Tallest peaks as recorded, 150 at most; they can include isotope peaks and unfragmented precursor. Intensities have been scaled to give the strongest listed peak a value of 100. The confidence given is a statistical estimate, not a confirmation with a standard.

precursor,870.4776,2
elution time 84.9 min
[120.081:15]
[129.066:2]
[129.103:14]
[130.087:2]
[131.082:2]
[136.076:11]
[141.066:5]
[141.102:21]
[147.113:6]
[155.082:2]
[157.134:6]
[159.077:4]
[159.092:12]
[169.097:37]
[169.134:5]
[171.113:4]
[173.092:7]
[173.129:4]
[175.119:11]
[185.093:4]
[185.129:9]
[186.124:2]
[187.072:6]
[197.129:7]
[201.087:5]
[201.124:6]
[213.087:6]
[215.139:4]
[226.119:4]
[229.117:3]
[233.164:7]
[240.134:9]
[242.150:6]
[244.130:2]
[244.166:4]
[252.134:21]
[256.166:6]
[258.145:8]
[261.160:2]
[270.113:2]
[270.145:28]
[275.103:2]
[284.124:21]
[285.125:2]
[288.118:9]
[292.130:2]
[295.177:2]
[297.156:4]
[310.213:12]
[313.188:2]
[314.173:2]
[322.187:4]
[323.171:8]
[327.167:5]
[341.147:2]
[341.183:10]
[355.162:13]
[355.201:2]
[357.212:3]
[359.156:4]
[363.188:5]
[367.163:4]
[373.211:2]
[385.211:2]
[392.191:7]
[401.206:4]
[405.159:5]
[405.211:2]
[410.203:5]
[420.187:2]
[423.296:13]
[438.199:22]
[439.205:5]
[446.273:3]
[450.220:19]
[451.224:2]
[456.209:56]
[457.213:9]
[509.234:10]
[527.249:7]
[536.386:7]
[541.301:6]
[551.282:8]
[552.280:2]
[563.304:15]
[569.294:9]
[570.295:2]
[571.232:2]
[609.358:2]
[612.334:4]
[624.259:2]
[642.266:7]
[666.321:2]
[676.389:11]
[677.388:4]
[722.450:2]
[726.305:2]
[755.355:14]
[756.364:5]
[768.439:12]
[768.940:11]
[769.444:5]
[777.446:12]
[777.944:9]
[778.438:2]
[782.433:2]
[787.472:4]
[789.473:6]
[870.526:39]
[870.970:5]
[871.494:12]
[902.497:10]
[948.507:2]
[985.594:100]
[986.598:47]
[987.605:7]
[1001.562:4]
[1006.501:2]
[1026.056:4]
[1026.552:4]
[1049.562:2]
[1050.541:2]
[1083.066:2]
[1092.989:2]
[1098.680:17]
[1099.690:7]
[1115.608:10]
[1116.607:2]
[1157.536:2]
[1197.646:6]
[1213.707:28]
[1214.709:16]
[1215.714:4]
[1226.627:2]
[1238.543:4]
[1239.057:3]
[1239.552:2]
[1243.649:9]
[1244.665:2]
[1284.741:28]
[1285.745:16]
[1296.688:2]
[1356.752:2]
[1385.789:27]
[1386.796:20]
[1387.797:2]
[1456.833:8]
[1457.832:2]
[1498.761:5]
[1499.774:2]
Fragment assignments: 985.594 y9+ | 456.209 b5+ | 986.598 y9+ 13C | 169.097 int PA | 1284.741 y12+ | 270.145 int PAT | 1213.707 y11+ | 1385.789 y13+ | 438.199 b5-H2O+ | 141.102 int PA-CO | 252.134 int PAT-H2O | 284.124 b3+ | 1386.796 y13+ 13C | 450.220 y4+ | 1098.680 y10+ | 1285.745 y12+ 13C | 1214.709 y11+ 13C | 563.304 y5+ | 129.103 y1-H2O+ | 755.355 b8+ | 423.296 int IPVI | 355.162 b4+ | 310.213 int IPV | 777.446 y15++ | 768.439 y15-H2O++ | 676.389 y6+ | 768.940 y15-H2O++ 13C | 509.234 b6-H2O+ | 341.183 int PATA | 569.294 int PATADI | 288.118 int TAD | 777.944 y15++ 13C | 457.213 b5+ 13C | 258.145 y2-H2O+ | 1456.833 y14+ | 197.129 int PV | 1099.690 y10+ 13C | 536.386 int PVIII | 527.249 b6+ | 173.092 int AT | 987.605 y9+ 13C2 | 789.473 y7+ | 147.113 y1+ | 201.124 int IS | 187.072 b2+ | 213.087 int DP | 363.188 y3+ | 327.167 a4+ | 756.364 b8+ 13C | 769.444 y15-H2O++ 13C2 | 439.205 b5-H2O+ 13C | 169.134 int PV-CO | 677.388 y6+ 13C | 359.156 int ATAD | 226.119 int ATA-H2O | 159.077 a2+ | 401.206 int TADI | 1215.714 y11+ 13C2 | 173.129 int IS-CO | 185.093 int DP-CO | 229.117 int DI | 155.082 int AT-H2O | 1457.832 y14+ 13C | 570.295 int PATADI 13C | 624.259 b7-H2O+ | 1387.797 y13+ 13C2 | 130.087 y1-NH3+ | 244.130 int ATA | 451.224 y4+ 13C | 285.125 b3+ 13C
Leading candidate: ADPATADIPVIIISSEK [near certain]
Modified residues: none; Bond coverage: 13 of 16; Source protein: Response regulator/chemotaxis protein CheW (MXAN_6032, Q1CZK6); Residues: 70-86; Order taken from the database: A1-D2, P9-V10, S15-E16

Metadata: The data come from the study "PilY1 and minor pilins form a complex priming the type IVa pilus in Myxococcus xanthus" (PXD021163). Derived from Myxococcus xanthus DK 1622. Cleavage enzyme: trypsin. The mass spectrometer used for acquisition was Q Exactive.